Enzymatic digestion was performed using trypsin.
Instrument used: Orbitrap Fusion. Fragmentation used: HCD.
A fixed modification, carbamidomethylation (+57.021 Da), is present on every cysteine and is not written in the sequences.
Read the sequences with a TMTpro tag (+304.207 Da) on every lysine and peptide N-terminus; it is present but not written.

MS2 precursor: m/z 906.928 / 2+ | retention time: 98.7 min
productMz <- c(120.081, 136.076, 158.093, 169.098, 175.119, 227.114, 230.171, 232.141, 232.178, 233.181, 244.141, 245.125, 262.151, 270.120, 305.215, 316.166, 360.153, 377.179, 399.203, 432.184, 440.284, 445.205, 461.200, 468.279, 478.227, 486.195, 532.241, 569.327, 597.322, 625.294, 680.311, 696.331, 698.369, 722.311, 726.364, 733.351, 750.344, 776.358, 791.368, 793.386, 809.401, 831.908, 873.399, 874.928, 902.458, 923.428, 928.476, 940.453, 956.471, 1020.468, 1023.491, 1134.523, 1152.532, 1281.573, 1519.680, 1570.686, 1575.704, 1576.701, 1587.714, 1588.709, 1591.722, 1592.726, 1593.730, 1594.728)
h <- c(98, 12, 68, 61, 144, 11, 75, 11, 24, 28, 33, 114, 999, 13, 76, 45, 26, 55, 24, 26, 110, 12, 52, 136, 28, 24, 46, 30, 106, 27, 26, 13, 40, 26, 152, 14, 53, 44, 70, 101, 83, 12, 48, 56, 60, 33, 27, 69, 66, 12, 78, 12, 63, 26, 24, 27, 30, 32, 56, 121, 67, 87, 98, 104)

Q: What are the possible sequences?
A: YEEM[Oxidation]FPAFTDSR
Estimated probability: 0.99

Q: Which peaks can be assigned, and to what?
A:
Imm-F 120.081
Imm-Y 136.076
y1-NH3 158.093
internal PA 169.098
y1 175.119
y2-H2O 244.141
y2-NH3 245.125
y2 262.151
cleaved tag 305.215
internal FPA 316.166
y3-NH3 360.153
y3 377.179
a1 440.284
y4-NH3 461.200
b1 468.279
y4 478.227
internal PAFTD 532.241
a2 569.327
b2 597.322
y5 625.294
y6 696.331
a3 698.369
b3 726.364
y7-NH3 776.358
y7 793.386
b4-CH4SO 809.401
b4 873.399
precursor-CH4SO++ 874.928
y8-NH3 923.428
y8 940.453
b5-CH4SO 956.471
b5 1020.468
y9-CH4SO 1023.491
y10-CH4SO 1152.532
y11-CH4SO 1281.573